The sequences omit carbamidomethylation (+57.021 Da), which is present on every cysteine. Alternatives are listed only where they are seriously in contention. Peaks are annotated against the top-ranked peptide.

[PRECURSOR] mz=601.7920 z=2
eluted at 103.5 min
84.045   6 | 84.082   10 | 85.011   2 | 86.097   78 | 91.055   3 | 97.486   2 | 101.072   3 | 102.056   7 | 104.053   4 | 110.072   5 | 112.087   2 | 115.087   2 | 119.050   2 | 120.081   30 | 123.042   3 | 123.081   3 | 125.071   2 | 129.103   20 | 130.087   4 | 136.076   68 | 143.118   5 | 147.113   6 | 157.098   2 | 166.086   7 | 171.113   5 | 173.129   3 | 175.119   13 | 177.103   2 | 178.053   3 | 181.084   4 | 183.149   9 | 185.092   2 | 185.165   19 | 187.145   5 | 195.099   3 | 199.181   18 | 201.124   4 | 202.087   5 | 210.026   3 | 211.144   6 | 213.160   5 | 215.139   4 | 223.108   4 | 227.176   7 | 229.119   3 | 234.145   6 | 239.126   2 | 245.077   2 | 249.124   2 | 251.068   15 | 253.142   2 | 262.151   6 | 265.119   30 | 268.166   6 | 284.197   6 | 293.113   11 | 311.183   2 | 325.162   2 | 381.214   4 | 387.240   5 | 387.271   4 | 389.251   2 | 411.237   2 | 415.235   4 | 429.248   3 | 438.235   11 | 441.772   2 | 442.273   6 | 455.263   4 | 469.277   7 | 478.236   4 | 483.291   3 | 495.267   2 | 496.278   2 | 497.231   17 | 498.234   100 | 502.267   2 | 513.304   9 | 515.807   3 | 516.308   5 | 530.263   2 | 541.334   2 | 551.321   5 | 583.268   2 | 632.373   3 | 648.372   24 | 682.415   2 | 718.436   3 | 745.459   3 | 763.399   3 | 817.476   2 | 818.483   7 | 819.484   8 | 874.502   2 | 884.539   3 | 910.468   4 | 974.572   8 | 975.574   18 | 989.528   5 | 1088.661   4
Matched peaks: Imm-E-18 (84.045) | Imm-K-17 (84.082) | Imm-L/I (86.097) | Imm-E (102.056) | Imm-F (120.081) | y1-18 (129.103) | y1-17 (130.087) | Imm-Y (136.076) | y1 (147.113) | y2 (234.145) | a2 (265.119) | int PLG (268.166) | b2 (293.113) | y3 (381.214) | int PLGF (415.235) | y4 (438.235) | int PLGFS (502.267) | y5 (551.321) | y6 (648.372) | y7 (763.399) | y8 (910.468)
Best candidate: YEFDPLGFSK (very high, 99%)
Modifications: none | Elemental formula: C58H79N11O17 | Monoisotopic mass: 1201.5655 Da | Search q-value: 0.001 | Observed mass: 1201.569 Da

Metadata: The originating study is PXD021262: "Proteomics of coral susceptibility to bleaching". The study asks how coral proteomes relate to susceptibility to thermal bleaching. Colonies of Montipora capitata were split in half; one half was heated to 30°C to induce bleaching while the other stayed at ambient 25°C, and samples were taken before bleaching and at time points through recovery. The peptides result from digestion with trypsin. Tandem mass spectra were obtained on Q Exactive by means of HCD fragmentation.